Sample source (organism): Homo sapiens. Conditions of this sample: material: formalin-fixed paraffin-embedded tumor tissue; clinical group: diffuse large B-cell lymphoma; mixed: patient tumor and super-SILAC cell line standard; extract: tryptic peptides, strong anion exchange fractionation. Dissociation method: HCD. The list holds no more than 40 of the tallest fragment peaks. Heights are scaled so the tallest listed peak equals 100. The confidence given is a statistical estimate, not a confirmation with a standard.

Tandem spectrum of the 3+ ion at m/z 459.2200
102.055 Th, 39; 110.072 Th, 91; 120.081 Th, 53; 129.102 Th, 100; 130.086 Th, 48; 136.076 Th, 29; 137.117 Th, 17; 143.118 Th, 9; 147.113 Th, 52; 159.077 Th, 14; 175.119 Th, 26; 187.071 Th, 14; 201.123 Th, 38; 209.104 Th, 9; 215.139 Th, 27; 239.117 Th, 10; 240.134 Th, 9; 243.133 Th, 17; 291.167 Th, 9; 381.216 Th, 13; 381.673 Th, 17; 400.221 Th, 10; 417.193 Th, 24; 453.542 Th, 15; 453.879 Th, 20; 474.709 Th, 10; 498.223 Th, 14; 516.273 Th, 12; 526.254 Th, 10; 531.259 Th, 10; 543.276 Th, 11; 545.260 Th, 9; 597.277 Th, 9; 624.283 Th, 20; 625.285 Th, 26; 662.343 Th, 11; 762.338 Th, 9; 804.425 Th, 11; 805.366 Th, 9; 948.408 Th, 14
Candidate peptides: {"KGEIDAHEDSFK": 0.99}
Modified residues: none
Monoisotopic mass: 1374.6416 Da
Error: -2.5 ppm
Explained intensity: 77%
Bond coverage: 8 of 11
From protein: Spectrin alpha chain, non-erythrocytic 1 (SPTAN1, Q13813)
Position in protein: 407-418
Protein's organism: Homo sapiens
Observed mass: 1374.638 Da
Residues the ladder does not order: G2-E3, E8-D9, S10-F11
Annotated peaks: 147.113: y1, 381.216: y3, 625.285: y5, 762.338: y6, 381.673: y6^2, 417.193: y7^2, 948.408: y8, 474.709: y8^2, 531.259: y9^2, 624.283: y11^2, 543.276: b5, 498.223: b9^2, 129.102: y1-18, 130.086: y1-17, 526.254: b5-17, 597.277: b6-17, 453.542: parent-17^3, 159.077: GE-28 internal, 187.071: GE internal, 209.104: AH internal, 215.139: EI-28 internal, 243.133: EI internal, 102.055: immonium E, 110.072: immonium H, 120.081: immonium F, 453.879: parent-17^3 isotope